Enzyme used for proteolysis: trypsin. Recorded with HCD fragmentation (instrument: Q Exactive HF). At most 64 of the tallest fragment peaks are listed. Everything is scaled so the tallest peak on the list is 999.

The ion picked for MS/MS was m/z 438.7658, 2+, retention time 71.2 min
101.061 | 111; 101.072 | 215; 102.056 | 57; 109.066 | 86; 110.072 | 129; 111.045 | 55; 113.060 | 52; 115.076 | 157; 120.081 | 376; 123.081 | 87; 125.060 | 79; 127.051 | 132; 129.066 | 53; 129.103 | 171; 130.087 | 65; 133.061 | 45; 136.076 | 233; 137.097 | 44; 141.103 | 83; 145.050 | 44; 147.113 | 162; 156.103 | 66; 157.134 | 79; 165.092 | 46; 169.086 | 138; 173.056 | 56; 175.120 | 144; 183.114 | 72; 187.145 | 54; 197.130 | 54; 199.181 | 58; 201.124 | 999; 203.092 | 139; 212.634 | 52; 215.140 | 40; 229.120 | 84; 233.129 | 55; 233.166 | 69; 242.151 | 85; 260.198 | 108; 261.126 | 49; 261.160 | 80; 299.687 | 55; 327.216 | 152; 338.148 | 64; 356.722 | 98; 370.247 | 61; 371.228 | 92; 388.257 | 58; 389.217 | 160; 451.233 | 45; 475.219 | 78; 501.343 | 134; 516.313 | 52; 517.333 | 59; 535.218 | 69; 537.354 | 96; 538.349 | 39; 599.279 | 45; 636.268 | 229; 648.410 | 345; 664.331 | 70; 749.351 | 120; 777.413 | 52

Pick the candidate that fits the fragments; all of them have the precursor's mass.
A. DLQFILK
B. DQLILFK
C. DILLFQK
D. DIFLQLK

D
Matched b and y ions by option: 4 for A, 1 for B, 3 for C and 6 for D.

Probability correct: 95%
Annotated peaks: y1 at 147.113, y2 at 260.198, y3 at 388.257, y4 at 501.343, y5 at 648.410, b2 at 229.120, y1-H2O at 129.103, y1-NH3 at 130.087, y3-H2O at 370.247, y3-NH3 at 371.228, a2 at 201.124, int. FLQ at 389.217, immonium Q at 101.072, immonium F at 120.081